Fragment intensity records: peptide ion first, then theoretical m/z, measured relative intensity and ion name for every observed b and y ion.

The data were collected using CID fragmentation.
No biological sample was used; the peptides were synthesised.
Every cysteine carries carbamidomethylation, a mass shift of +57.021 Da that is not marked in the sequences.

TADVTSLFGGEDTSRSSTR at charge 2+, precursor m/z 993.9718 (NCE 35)
288.12;1[b3] 363.20;2[y3] 387.19;1[b4] 450.23;3[y4]
488.24;2[b5] 519.74;1[y9++] 548.25;2[y10++] 575.27;1[b6]
576.77;1[y11++] 606.33;2[y5] 650.30;2[y12++] 688.35;4[b7]
693.36;2[y6] 706.84;3[y13++] 750.36;9[y14++] 769.36;1[b15++]
794.41;76[y7] 800.88;4[y15++] 835.42;3[b8] 850.42;100[y16++]
856.39;3[b17++] 892.44;8[b9] 907.93;11[y17++] 909.44;10[y8]
943.45;1[y18++] 949.46;6[b10] 1038.48;1[y9] 1078.51;5[b11]
1095.50;2[y10] 1152.52;4[y11] 1193.53;11[b12] 1294.58;1[b13]
1299.59;2[y12] 1381.61;1[b14] 1412.68;1[y13] 1499.71;1[y14]
1537.71;3[b15] 1624.74;1[b16] 1699.82;1[y16] 1711.78;1[b17]
1812.82;2[b18] 1814.85;1[y17]

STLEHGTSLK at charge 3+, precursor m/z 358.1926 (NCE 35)
147.11;2[y1] 174.12;1[y3++] 189.09;11[b2] 253.15;1[y5++]
260.20;1[y2] 302.17;1[b3] 313.15;1[b6++] 321.68;4[y6++]
386.20;6[y7++] 407.19;1[b8++] 431.21;1[b4] 442.75;100[y8++]
448.28;1[y4] 463.73;2[b9++] 493.27;7[y9++] 505.30;3[y5]
568.27;1[b5] 625.29;1[b6] 642.36;1[y6] 726.34;1[b7]
771.40;1[y7] 813.37;1[b8]

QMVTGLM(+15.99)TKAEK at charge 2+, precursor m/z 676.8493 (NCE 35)
260.11;12[b2] 276.16;36[y2] 347.19;24[y3] 359.17;30[b3]
362.19;11[y6++] 447.24;11[y8++] 460.22;15[b4] 475.29;1[y4]
497.77;15[y9++] 517.24;20[b5] 539.28;24[b10++] 547.30;57[y10++]
576.34;52[y5] 603.80;73[b11++] 630.33;43[b6] 723.37;25[y6]
777.36;3[b7] 836.45;49[y7] 878.41;2[b8] 893.48;66[y8]
994.52;83[y9] 1006.51;14[b9] 1077.54;100[b10] 1093.59;53[y10]
1206.59;48[b11] 1224.63;90[y11]

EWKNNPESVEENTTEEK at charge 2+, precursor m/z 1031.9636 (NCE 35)
316.13;1[b2] 405.20;2[y3] 444.22;1[b3] 490.21;1[y8++]
493.22;1[b8++] 506.25;7[y4] 558.27;5[b4] 583.26;2[y10++]
607.28;8[b10++] 607.29;8[y5] 647.79;1[y11++] 671.80;2[b11++]
672.31;12[b5] 696.31;1[y12++] 721.34;19[y6] 728.82;1[b12++]
753.33;2[y13++] 769.36;6[b6] 779.34;1[b13++] 850.38;23[y7]
874.40;31[y15++] 894.39;1[b15++] 898.41;8[b7] 958.91;8[b16++]
967.44;61[y16++] 979.42;54[y8] 985.44;2[b8] 1078.49;16[y9]
1084.51;11[b9] 1165.52;38[y10] 1213.55;8[b10] 1294.56;6[y11]
1342.59;8[b11] 1391.62;100[y12] 1456.63;3[b12] 1505.66;25[y13]
1557.68;2[b13] 1619.70;30[y14] 1658.73;2[b14] 1747.80;1[y15]
1787.77;7[b15] 1916.81;2[b16]

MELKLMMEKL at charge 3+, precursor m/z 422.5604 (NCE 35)
132.10;2[y1] 195.12;1[y3++] 251.64;1[b4++] 260.20;3[y2]
260.64;3[y4++] 261.09;20[b2] 308.18;1[b5++] 326.16;3[y5++]
373.70;6[b6++] 374.17;6[b3] 382.71;2[y6++] 389.24;5[y3]
439.22;1[b7++] 446.75;8[y7++] 502.27;4[b4] 503.30;100[y8++]
503.74;47[b8++] 520.28;14[y4] 567.79;92[b9++] 567.82;92[y9++]
615.35;2[b5] 651.32;3[y5] 746.39;3[b6] 764.40;6[y6]
877.43;1[b7] 892.50;1[y7] 1005.58;1[y8] 1006.48;1[b8]